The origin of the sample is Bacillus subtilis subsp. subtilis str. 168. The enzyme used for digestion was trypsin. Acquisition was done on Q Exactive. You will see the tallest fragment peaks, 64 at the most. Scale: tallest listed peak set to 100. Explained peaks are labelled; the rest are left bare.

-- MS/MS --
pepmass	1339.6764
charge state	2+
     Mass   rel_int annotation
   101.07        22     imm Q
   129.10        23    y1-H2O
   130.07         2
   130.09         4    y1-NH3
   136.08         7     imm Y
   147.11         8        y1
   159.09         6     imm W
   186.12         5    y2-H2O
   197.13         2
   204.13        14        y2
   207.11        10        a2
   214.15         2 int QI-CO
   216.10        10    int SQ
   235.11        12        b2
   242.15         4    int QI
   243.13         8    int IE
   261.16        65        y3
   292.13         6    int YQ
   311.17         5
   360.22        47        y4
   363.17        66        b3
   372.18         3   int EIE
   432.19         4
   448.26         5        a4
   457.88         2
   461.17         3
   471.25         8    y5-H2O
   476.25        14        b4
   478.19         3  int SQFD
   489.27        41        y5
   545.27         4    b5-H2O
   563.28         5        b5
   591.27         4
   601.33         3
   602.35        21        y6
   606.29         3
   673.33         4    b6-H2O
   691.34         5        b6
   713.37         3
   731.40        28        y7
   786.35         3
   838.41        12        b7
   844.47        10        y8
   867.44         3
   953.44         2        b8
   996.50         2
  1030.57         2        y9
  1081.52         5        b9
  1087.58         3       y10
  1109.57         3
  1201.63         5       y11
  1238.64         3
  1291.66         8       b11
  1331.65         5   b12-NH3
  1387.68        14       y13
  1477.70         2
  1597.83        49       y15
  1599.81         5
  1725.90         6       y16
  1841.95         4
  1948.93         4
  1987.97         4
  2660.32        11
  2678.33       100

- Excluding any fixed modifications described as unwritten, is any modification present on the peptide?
  No, none to report.

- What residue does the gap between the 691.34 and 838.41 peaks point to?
  The two peaks differ by 147.07; this matches phenylalanine (F), residue mass 147.07.

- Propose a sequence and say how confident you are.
  AYQISQFDKPIGENGWIEIEVGGK
Confidence: 0.99
Runners-up: none found